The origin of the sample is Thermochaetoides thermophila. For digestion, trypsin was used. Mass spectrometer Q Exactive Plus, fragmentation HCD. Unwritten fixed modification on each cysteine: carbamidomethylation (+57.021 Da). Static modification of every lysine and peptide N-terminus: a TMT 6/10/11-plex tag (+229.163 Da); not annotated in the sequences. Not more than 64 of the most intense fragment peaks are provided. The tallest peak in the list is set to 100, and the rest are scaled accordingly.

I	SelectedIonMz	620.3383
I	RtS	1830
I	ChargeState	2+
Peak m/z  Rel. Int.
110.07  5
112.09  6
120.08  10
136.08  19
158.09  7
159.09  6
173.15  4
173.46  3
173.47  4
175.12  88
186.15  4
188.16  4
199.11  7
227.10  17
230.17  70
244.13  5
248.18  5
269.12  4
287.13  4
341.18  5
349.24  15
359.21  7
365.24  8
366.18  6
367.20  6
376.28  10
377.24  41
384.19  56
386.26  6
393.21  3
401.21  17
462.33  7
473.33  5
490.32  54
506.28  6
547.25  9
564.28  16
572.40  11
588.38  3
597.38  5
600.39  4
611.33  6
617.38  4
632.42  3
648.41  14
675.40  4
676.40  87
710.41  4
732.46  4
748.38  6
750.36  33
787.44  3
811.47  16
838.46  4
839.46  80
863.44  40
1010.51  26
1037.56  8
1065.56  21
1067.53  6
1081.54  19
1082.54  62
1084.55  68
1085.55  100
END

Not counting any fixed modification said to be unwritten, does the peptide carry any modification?
No, there is none to report.

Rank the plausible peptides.
FLWYPER (0.98)

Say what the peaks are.
y(1) (175.12), b(3) (676.40), b(4) (839.46), cleaved tag (230.17), y(3)-NH3 (384.19), b(2) (490.32), b(1) (377.24), y(6) (863.44), y(5) (750.36), b(6) (1065.56), immonium Y (136.08), y(3) (401.21), internal-PE (227.10), a(4) (811.47), y(4) (564.28), a(1) (349.24), a(3) (648.41), immonium F (120.08), y(4)-NH3 (547.25), a(6) (1037.56), internal-PE-CO (199.11), a(2) (462.33), y(1)-NH3 (158.09), immonium W (159.09), immonium R-NH3 (112.09), parent-H2O 2+ (611.33), y(2)-NH3 (287.13)

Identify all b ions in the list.
b1, b2, b3, b4 and b6.